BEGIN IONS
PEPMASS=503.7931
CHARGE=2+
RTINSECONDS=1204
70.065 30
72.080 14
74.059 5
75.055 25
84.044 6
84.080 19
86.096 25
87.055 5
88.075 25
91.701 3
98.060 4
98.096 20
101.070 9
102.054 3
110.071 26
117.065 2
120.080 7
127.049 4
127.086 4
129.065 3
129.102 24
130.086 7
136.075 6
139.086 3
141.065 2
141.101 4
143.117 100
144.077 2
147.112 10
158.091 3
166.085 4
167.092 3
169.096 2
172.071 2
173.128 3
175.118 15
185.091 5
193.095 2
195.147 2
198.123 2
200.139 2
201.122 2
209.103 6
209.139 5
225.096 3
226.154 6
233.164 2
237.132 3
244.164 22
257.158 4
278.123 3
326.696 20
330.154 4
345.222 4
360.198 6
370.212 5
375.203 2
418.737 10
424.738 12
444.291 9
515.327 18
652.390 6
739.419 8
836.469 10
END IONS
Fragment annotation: [(175.118, "y1"), (345.222, "y3"), (444.291, "y4"), (515.327, "y5"), (652.390, "y6"), (326.696, "y6 2+"), (739.419, "y7"), (370.212, "y7 2+"), (836.469, "y8"), (418.737, "y8 2+"), (158.091, "y1-NH3"), (143.117, "a1"), (185.091, "int(PS)"), (209.103, "int(HA)"), (225.096, "int(SH)"), (70.065, "imm P"), (72.080, "imm V"), (86.096, "imm L/I"), (110.071, "imm H")]
Top hit: [Carbamidomethyl]-IPSHAVVAR, probable
PTMs: carbamidomethylation on the N-terminus | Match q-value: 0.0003

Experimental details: Proteolysis: trypsin. Fragmentation: HCD.